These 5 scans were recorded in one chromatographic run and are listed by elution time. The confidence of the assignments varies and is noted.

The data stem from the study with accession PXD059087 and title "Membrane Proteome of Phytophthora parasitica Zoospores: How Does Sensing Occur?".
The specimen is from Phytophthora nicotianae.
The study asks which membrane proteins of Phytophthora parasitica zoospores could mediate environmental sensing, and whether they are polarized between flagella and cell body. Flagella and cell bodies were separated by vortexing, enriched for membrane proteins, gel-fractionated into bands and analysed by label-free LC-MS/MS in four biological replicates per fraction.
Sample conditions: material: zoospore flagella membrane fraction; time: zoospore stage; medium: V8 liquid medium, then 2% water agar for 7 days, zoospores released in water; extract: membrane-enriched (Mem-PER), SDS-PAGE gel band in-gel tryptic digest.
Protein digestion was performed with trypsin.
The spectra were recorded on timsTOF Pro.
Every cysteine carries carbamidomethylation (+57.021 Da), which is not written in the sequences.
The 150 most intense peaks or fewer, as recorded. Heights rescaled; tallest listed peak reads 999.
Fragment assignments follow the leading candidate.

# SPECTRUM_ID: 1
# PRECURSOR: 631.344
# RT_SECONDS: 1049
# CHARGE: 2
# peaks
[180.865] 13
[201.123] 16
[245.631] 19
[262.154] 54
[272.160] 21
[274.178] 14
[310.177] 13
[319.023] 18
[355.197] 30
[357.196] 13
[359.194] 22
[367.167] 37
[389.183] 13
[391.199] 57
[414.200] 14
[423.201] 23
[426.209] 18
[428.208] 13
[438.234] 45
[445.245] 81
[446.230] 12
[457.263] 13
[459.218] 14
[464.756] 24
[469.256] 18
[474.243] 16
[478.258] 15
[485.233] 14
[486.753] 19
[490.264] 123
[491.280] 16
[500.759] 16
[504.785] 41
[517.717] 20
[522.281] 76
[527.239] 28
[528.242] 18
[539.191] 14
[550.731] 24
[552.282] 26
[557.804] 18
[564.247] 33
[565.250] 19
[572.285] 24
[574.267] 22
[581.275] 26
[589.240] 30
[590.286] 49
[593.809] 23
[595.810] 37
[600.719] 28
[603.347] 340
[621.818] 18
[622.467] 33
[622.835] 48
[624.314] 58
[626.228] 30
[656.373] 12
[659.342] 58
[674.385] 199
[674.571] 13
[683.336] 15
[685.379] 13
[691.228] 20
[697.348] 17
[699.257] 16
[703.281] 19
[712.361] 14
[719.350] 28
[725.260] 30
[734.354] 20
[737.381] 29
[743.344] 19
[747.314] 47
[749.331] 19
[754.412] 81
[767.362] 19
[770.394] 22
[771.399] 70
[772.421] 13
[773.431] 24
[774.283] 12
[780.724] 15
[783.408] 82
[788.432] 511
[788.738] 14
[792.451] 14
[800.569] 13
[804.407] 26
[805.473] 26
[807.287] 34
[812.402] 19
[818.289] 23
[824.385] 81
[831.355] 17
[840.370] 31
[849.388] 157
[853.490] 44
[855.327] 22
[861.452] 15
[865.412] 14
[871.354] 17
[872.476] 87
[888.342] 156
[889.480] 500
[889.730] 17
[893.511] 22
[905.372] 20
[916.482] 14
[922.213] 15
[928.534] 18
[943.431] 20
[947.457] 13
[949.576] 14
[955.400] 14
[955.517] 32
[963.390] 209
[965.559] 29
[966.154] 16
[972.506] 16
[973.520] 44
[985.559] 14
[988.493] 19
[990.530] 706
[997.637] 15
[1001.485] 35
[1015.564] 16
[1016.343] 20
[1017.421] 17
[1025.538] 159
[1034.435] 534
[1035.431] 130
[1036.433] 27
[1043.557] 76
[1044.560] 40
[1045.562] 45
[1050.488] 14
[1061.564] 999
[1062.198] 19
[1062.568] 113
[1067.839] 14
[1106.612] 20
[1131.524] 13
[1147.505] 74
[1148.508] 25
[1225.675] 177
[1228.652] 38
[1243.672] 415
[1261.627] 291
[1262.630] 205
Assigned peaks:
201.12: b2+
262.15: y2+
272.16: b3+
355.20: b4-H2O+
391.20: y3+
445.25: y8++
486.75: y9-H2O++
490.26: y4+
522.28: y10-H2O++
603.35: y5+
622.84: precursor-NH3++
656.37: y6-H2O+
659.34: b7+
674.39: y6+
754.41: b8-H2O+
771.40: y7-NH3+
772.42: b8+
788.43: y7+
853.49: b9-H2O+
889.48: y8+
972.51: y9-H2O+
973.52: y9-NH3+
990.53: y9+
1043.56: y10-H2O+
1044.56: y10-H2O+ iso1
1045.56: y10-H2O+ iso2
1061.56: y10+
1062.57: y10+ iso1
ID: SIATTNALVESR (99%)
Modifications: none
Elemental formula: C52H92N16O20
From protein: thermospermine synthase (AM587_10015453, W2K0T6)
Observed mass: 1260.673 Da
Order not shown by the fragments: S1-I2, S11-R12

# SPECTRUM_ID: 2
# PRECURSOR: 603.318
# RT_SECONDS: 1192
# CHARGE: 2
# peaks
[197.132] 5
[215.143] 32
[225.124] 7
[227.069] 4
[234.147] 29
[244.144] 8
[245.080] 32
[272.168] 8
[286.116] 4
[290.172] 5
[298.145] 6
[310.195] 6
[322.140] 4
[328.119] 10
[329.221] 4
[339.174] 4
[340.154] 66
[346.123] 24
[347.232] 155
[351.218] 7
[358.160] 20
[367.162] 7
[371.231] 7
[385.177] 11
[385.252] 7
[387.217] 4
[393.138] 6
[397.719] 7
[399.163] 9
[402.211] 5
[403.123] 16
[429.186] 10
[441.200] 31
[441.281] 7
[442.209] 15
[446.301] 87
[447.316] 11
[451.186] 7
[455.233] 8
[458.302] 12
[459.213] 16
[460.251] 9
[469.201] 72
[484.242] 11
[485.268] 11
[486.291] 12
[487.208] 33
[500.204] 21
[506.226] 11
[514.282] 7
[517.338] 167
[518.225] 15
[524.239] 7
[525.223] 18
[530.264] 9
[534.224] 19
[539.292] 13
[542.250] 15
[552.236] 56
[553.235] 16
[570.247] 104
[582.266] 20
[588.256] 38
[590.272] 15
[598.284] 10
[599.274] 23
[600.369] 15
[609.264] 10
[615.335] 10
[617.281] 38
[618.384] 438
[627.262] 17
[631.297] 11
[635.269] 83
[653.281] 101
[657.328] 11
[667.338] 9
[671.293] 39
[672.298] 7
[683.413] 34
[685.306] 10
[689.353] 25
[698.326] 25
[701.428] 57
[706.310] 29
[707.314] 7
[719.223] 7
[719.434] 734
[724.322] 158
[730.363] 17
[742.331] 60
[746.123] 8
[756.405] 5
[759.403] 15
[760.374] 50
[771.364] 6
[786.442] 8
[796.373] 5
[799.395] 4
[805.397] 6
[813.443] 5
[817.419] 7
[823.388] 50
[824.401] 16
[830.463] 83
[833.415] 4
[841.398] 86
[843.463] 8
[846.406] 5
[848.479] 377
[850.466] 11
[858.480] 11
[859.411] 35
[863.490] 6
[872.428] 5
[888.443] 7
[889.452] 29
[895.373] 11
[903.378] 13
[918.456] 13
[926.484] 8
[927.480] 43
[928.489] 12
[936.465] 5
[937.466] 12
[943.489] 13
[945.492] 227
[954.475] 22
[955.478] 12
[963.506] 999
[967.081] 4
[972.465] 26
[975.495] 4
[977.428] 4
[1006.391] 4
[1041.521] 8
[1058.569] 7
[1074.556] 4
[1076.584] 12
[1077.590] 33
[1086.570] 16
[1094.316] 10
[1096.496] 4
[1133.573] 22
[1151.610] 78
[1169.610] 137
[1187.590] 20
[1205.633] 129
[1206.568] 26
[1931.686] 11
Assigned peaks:
215.14: a2+
225.12: b2-H2O+
227.07: int(DE-H2O)
234.15: y2+
245.08: int(DE)
329.22: y3-H2O+
340.15: b3-H2O+
347.23: y3+
351.22: y7-H2O++
358.16: b3+
371.23: int(AVLS)
446.30: y4+
459.21: a4+
469.20: b4-H2O+
487.21: b4+
517.34: y5+
570.25: b5-H2O+
588.26: b5+
618.38: y6+
671.29: b6-H2O+
672.30: b6-H2O+ iso1
701.43: y7-H2O+
719.43: y7+
742.33: b7-H2O+
830.46: y8-H2O+
841.40: b8-H2O+
848.48: y8+
859.41: b8+
945.49: y9-H2O+
963.51: y9+
1041.52: b10-H2O+
1076.58: y10+
1205.63: precursor+
ID: ELDETTAVLSK (99%)
Modifications: none
Elemental formula: C51H88N12O21
From protein: Synaptobrevin protein (AM587_10014908, W2HFU5)
Observed mass: 1204.621 Da
Order not shown by the fragments: S10-K11

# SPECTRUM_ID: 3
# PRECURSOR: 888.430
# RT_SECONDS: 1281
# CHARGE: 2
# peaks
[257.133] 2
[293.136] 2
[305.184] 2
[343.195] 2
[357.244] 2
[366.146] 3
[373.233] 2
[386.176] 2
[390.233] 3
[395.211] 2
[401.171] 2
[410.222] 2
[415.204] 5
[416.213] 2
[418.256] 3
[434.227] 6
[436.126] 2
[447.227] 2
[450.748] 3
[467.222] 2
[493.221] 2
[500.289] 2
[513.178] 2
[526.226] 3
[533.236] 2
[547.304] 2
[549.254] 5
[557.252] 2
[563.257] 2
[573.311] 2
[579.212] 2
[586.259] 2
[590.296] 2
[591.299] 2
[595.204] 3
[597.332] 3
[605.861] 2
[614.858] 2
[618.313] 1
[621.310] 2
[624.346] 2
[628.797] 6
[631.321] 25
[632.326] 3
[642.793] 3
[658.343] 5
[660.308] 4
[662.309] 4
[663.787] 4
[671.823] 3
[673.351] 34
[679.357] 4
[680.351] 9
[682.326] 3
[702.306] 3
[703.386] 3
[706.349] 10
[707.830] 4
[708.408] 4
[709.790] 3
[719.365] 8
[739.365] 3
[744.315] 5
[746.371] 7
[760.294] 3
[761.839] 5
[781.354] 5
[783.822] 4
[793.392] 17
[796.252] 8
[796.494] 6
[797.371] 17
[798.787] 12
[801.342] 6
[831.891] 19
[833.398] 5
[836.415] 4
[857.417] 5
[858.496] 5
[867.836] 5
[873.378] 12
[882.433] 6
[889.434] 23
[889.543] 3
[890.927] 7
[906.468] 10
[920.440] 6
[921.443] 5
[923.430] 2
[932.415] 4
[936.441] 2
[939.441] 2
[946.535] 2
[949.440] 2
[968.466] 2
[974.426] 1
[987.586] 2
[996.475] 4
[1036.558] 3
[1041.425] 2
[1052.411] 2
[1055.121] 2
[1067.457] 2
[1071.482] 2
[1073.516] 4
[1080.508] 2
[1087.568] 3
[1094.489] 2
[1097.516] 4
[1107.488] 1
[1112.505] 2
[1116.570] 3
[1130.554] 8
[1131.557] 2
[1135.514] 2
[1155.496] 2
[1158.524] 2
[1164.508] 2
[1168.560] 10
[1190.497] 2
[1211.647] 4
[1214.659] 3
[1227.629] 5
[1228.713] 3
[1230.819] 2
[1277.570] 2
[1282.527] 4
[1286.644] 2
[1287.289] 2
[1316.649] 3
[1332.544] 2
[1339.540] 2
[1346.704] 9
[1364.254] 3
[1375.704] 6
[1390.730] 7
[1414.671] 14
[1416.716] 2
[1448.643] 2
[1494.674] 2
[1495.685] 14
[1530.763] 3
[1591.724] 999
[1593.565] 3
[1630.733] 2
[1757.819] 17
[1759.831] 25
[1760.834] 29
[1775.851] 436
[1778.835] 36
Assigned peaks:
305.18: y3+
416.21: y4-H2O+
434.23: y4+
549.25: y5+
590.30: b6-H2O+
591.30: b6-H2O+ iso1
662.31: b7-NH3+
719.37: y7+
831.89: y17++
882.43: y8+
939.44: y9+
996.48: y10+
1097.52: y11+
1168.56: y12+
1494.67: y15+
1591.72: y16+
1775.85: precursor+
ID: IAPPNDATGGYGLDEGTK (60%)
Observed mass: 1774.845 Da

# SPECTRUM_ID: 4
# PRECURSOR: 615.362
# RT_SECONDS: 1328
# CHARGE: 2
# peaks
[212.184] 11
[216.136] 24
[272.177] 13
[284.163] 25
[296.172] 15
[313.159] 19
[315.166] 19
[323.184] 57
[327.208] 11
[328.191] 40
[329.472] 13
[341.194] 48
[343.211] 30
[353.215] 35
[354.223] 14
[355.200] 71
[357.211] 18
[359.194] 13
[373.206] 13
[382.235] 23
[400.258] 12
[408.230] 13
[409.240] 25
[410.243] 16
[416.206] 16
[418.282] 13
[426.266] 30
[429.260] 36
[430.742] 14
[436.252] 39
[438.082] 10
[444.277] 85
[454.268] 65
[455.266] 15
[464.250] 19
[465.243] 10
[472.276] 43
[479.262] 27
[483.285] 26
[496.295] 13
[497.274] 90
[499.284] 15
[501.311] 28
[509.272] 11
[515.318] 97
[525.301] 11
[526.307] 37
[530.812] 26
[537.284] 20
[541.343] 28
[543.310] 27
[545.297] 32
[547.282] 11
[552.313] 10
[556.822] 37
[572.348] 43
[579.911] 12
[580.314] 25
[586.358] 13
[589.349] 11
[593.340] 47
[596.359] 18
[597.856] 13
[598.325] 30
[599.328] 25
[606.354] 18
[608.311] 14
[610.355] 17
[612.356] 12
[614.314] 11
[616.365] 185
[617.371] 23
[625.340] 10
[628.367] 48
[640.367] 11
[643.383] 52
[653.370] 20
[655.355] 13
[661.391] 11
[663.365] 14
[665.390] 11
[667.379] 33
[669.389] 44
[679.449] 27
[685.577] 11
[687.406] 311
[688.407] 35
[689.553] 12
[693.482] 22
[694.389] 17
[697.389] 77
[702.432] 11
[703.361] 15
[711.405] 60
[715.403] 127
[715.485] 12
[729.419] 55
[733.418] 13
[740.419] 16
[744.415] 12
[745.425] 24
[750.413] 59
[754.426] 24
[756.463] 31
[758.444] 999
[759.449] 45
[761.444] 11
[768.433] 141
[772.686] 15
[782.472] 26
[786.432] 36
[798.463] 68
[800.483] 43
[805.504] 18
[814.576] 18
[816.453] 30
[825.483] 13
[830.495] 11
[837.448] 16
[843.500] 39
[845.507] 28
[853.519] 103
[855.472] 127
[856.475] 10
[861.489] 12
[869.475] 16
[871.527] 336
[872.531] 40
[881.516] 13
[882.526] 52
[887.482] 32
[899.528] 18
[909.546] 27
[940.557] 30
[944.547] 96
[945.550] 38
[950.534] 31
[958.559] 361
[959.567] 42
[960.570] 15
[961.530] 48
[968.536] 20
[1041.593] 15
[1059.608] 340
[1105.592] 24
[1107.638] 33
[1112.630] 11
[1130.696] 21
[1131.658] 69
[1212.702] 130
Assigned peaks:
216.14: int(SK)
315.17: int(AATA)
357.21: int(IAAT)
359.19: b4+
373.21: int(ATSI)
400.26: int(ALSK)
426.27: y4-H2O+
444.28: y4+
454.27: b5-H2O+
472.28: b5+
515.32: y5+
525.30: b6-H2O+
543.31: b6+
556.82: y12-H2O++
606.35: precursor-H2O++
669.39: y7-H2O+
687.41: y7+
688.41: y7+ iso1
697.39: b8-H2O+
715.40: b8+
740.42: y8-H2O+
758.44: y8+
759.45: y8+ iso1
768.43: b9-H2O+
786.43: b9+
853.52: y9-H2O+
871.53: y9+
872.53: y9+ iso1
881.52: b10-H2O+
899.53: b10+
940.56: y10-H2O+
958.56: y10+
959.57: y10+ iso1
960.57: y10+ iso2
968.54: b11-H2O+
1041.59: y11-H2O+
1059.61: y11+
1112.63: y12-H2O+
ID: VATSIAATALSKP (99%)
Modifications: none
Elemental formula: C54H96N14O18
Observed mass: 1228.709 Da
Order not shown by the fragments: V1-A2, A7-T8, S11-P13

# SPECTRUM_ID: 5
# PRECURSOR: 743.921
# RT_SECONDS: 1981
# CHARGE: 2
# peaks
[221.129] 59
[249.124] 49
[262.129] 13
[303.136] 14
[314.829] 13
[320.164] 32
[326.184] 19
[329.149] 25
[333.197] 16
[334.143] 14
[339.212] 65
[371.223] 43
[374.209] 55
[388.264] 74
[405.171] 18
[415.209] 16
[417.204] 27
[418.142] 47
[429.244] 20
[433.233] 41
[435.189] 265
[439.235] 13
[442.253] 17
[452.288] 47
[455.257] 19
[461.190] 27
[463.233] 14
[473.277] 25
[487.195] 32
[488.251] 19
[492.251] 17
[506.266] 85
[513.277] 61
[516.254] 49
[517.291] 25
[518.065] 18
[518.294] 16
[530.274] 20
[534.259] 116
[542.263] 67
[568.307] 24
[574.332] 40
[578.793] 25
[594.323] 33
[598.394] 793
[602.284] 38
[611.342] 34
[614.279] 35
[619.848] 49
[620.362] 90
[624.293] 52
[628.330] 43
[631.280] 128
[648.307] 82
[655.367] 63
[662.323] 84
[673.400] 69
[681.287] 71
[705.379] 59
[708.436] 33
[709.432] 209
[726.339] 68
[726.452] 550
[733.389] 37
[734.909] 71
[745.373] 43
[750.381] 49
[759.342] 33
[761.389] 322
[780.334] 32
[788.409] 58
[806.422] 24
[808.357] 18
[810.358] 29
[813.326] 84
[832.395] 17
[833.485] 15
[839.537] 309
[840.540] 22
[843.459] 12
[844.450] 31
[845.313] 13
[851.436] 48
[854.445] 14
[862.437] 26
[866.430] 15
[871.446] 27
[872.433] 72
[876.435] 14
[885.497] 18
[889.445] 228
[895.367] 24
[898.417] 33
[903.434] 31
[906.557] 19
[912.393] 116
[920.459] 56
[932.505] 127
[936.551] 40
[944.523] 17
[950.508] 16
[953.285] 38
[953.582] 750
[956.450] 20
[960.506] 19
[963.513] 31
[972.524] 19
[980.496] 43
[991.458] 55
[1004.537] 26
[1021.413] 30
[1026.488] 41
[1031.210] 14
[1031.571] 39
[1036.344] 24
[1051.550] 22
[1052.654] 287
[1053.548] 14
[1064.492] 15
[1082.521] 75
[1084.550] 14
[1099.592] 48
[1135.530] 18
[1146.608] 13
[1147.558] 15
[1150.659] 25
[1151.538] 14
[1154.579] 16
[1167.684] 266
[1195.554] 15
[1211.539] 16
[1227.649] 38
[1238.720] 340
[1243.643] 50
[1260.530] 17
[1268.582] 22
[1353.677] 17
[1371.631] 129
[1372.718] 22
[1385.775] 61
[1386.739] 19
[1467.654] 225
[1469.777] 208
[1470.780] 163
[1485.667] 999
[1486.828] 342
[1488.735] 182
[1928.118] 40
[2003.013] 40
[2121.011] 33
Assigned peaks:
221.13: a2+
249.12: b2+
320.16: b3+
329.15: int(DVN)
334.14: int(FAD)
371.22: y3-NH3+
388.26: y3+
435.19: b4+
452.29: int(IQPL)
506.27: a5+
516.25: b5-H2O+
534.26: b5+
598.39: y5+
611.34: y11-NH3++
631.28: b6-NH3+
648.31: b6+
709.43: y6-NH3+
726.45: y6+
733.39: a7+
734.91: precursor-H2O++
761.39: b7+
839.54: y7+
840.54: y7+ iso1
871.45: b8-H2O+
872.43: b8-NH3+
889.45: b8+
936.55: y8-NH3+
953.58: y8+
1052.65: y9+
1099.59: b10+
1150.66: y10-NH3+
1167.68: y10+
1227.65: b11+
1238.72: y11+
1385.78: y12+
1486.83: precursor+
ID: TFADVNIQPLQLK (99%)
Modifications: none
Elemental formula: C68H111N17O20
Observed mass: 1485.827 Da
Order not shown by the fragments: P9-L10, L12-K13